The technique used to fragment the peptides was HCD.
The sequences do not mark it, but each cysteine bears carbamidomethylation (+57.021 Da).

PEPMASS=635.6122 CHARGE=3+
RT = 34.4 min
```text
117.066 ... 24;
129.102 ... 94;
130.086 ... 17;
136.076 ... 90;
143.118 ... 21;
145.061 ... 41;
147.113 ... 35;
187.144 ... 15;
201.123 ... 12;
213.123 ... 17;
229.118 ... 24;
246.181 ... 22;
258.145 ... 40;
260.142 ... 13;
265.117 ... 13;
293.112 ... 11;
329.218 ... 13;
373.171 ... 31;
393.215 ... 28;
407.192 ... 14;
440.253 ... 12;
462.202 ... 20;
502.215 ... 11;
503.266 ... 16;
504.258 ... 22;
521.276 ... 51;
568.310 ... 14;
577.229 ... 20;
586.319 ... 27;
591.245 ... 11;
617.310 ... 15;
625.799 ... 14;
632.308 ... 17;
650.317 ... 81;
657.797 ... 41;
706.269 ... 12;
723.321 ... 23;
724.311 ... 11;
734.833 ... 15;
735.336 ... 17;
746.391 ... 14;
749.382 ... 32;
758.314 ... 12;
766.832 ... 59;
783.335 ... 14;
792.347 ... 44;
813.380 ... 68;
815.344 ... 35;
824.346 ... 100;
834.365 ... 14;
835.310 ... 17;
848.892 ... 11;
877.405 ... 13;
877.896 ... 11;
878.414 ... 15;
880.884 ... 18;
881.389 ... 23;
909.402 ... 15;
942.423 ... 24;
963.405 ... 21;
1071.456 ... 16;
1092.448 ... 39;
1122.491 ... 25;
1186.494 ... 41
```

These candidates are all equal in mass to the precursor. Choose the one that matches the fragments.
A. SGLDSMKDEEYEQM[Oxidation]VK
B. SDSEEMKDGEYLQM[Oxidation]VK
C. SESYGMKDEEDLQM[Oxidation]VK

Candidate A.

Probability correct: 99%
Annotated peaks:
y1	147.113
y2	246.181
y3	393.215
y4	521.276
y5	650.317
y6	813.380
y6^2	407.192
y7	942.423
y8	1071.456
y9	1186.494
y10^2	657.797
y11^2	723.321
y12^2	766.832
y13^2	824.346
y14^2	880.884
y15^2	909.402
b2	145.061
b3	258.145
b4	373.171
b6	591.245
b8	834.365
b9	963.405
b10	1092.448
y1-H2O	129.102
y1-NH3	130.086
y3-CH4SO	329.218
y4-H2O	503.266
y5-CH4SO	586.319
y5-H2O	632.308
y6-CH4SO	749.382
y9-CH4SO	1122.491
y10-CH4SO^2	625.799
y12-CH4SO^2	734.833
y12-NH3^2	758.314
y13-CH4SO^2	792.347
y13-H2O^2	815.344
y14-CH4SO^2	848.892
y15-CH4SO^2	877.405
a2	117.066
internal LD-CO	201.123
internal LD	229.118
internal MK	260.142
internal EY-CO	265.117
internal EY	293.112
internal DSMK	462.202
internal KDEE	502.215
Y immonium	136.076
y12-CH4SO^2 M+1	735.336
y14^2 M+1	881.389